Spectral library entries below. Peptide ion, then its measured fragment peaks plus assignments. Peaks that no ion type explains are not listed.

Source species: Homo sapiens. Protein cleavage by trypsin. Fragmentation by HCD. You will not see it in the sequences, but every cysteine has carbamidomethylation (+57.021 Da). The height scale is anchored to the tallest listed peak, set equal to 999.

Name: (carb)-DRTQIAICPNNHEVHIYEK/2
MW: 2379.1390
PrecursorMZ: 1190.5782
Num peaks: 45
223.1550 171 HI-CO internal
251.1493 164 HI internal
276.1544 140 y(2)
366.1765 159 HEV internal
439.2177 500 y(3)
527.2215 136 b(4)-NH3
543.2563 139 HIYE internal
552.3024 317 y(4)
629.3366 159 a(5)
640.3043 149 b(5)-NH3
657.3282 151 b(5)
689.3600 683 y(5)
728.3647 128 b(6)
732.3447 209 b(12) 2+
788.3516 257 b(13)-NH3 2+
788.4282 225 y(6)
796.8636 842 b(13) 2+
813.4568 177 a(7)
824.4239 150 b(7)-NH3
837.8862 360 b(14)-NH3 2+
841.4500 448 b(7)
846.3970 675 b(14) 2+
906.4147 429 b(15)-NH3 2+
914.9277 999 b(15) 2+
917.4711 127 y(7)
971.4686 322 b(16) 2+
1001.4837 479 b(8)
1044.4843 151 b(17)-NH3 2+
1053.0013 216 b(17) 2+
1054.5298 126 y(8)
1111.5609 190 y(18) 2+
1117.5188 155 b(18) 2+
1182.0615 861 precursor-NH3 2+
1326.6256 285 b(11)
1379.6683 280 y(11)
1446.6543 129 b(12)-NH3
1463.6841 162 b(12)
1539.7091 201 y(12)
1564.7252 153 a(13)
1575.7041 164 b(13)-NH3
1592.7148 370 b(13)
1663.7865 131 a(14)
1674.7655 190 b(14)-NH3
1691.7996 240 b(14)
1723.8037 133 y(14)
Posterior probability: 99%

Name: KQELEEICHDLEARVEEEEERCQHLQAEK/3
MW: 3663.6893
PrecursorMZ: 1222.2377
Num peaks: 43
129.1021 602 y(1)-H2O
239.1500 261 b(2)-H2O
240.1337 361 b(2)-NH3
257.1604 269 b(2)
258.1077 216 QE internal
347.1928 185 y(3)
368.1913 215 b(3)-H2O
369.1779 129 b(3)-NH3
371.1921 144 QEL internal
386.2038 217 b(3)
475.2499 317 y(4)
499.2871 194 b(4)
588.3381 138 y(5)
628.3329 214 b(5)
757.3717 207 b(6)
870.4568 242 b(7)
1062.4850 169 y(17)-NH3 2+
1070.9976 283 y(17) 2+
1071.5049 485 y(17) 2+ isotope
1136.8525 139 y(27) 3+
1179.5352 376 y(28) 3+
1179.8689 999 y(28) 3+ isotope
1192.0664 598 y(19) 2+
1216.2325 234 precursor-H2O 3+
1216.5634 923 precursor-NH3 3+
1249.5751 141 y(20) 2+
1282.5746 295 b(10)
1318.1035 163 y(21) 2+
1398.1216 412 y(22) 2+
1454.6727 335 y(23) 2+
1519.1893 336 y(24) 2+
1524.6947 131 b(12)
1525.6875 219 b(12) isotope
1539.6832 190 y(12)-NH3
1583.7085 420 y(25) 2+
1640.2428 174 y(26) 2+
1640.7501 639 y(26) 2+ isotope
1659.7521 145 b(26) 2+
1695.7643 243 y(27)-H2O 2+
1704.7726 284 y(27) 2+
1705.2715 869 y(27) 2+ isotope
1760.2991 229 y(28)-NH3 2+
1768.7987 171 y(28) 2+
Posterior probability: 99%

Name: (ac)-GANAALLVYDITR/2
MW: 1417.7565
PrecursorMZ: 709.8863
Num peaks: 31
143.0815 13 a(2)
158.0924 32 y(1)-NH3
171.0764 122 b(2)
175.1189 91 y(1)
186.0873 204 AN internal
257.1244 56 a(3)
259.1403 31 y(2)-NH3
276.1666 81 y(2)
285.1191 471 b(3)
328.1608 34 a(4)
338.1457 27 b(4)-H2O
339.1292 61 b(4)-NH3
356.1561 999 b(4)
372.2252 11 y(3)-NH3
378.1656 20 VYD internal
389.2506 229 y(3)
409.1828 35 b(5)-H2O
410.1671 84 b(5)-NH3
427.1934 674 b(5)
487.2535 11 y(4)-NH3
504.2776 148 y(4)
523.2477 21 b(6)-NH3
540.2780 216 b(6)
650.3139 17 y(5)-NH3
653.3631 49 b(7)
667.3401 303 y(5)
766.4089 339 y(6)
879.4923 339 y(7)
992.5773 220 y(8)
1063.6141 148 y(9)
1134.6469 17 y(10)
Posterior probability: 99%